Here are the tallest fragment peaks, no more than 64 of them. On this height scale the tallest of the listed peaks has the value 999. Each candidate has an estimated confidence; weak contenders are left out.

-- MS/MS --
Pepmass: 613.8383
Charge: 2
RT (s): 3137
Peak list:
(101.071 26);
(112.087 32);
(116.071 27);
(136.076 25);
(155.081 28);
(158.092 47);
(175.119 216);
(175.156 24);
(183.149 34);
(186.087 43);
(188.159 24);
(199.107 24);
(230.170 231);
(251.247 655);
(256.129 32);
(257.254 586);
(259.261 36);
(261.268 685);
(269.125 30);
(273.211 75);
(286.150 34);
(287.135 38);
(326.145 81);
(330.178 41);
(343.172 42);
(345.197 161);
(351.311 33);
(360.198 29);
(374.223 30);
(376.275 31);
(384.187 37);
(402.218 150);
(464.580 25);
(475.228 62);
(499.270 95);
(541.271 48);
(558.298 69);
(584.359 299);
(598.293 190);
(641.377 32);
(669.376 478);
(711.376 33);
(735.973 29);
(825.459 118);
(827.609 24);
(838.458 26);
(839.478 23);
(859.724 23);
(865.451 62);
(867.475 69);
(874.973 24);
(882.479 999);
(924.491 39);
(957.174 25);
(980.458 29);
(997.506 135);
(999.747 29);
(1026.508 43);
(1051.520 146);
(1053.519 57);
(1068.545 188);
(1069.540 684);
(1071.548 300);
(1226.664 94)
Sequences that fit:
* (+229.16)-DGPIGPTGQR - 99%
Precursor error: +0.2 ppm
Intensity explained: 43%
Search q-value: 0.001
Taxon: Mytilus galloprovincialis
Assigned peaks:
m/z 882.479: y9
m/z 669.376: b5
m/z 230.170: intact tag
m/z 175.119: y1
m/z 598.293: y6-17
m/z 345.197: b1
m/z 402.218: b2
m/z 825.459: y8
m/z 499.270: b3
m/z 1226.664: prec
m/z 867.475: b7
m/z 558.298: y5
m/z 865.451: y9-17
m/z 541.271: y5-17
m/z 158.092: y1-17
m/z 343.172: y3-17
m/z 924.491: b8
m/z 287.135: int(TGQ)
m/z 384.187: int(PTGQ)
m/z 286.150: y2-17
m/z 711.376: y7-17
m/z 641.377: a5
m/z 112.087: Imm-R-17
m/z 256.129: int(GPT)
m/z 269.125: int(TGQ-18)
m/z 374.223: a2
m/z 360.198: y3
m/z 101.071: Imm-Q
m/z 839.478: a7

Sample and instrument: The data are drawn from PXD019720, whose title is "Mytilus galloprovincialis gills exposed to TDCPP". The sample under study is from Mytilus galloprovincialis. Conditions of this sample: run type: fraction series; material: gills; mixed conditions: control, solvent control (acetone) and TDCPP 10 µg/L at 7 and 28 days; extract: high pH reversed-phase peptide fraction; fraction: fraction 2. Protease: trypsin. Measured on LTQ Orbitrap Elite.